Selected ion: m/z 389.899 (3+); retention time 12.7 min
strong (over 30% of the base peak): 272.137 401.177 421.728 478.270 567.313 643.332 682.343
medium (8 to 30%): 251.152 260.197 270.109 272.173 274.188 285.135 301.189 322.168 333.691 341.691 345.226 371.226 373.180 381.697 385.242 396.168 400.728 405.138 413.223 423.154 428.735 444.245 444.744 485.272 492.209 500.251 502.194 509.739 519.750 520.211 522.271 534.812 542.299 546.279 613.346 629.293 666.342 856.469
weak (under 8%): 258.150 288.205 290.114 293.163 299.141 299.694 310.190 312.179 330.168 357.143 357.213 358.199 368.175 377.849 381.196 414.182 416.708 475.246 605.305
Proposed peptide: VLVDKLSHTR
Probability: 99%
Modifications: none
Matched intensity: 15%
Backbone bonds with an ion: 7 of 9
Protein match: Vitamin B12-dependent ribonucleotide reductase (MXAN_2925, Q1D887)
Position in protein: 814-823
Residues the ladder does not order: H8-R10
Peaks accounted for:
- y3, 413.223
- y4, 500.251
- y5, 613.346
- y6^2, 371.226
- y7, 856.469
- y7^2, 428.735
- y8^2, 478.270
- y9^2, 534.812

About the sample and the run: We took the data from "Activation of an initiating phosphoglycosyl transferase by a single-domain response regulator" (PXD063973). The biological source of the sample is Myxococcus xanthus DK 1622. Recorded for this sample: strain: DK1622 background; material: cells. Digestion was done with trypsin. Instrument: Orbitrap Exploris 480, HCD.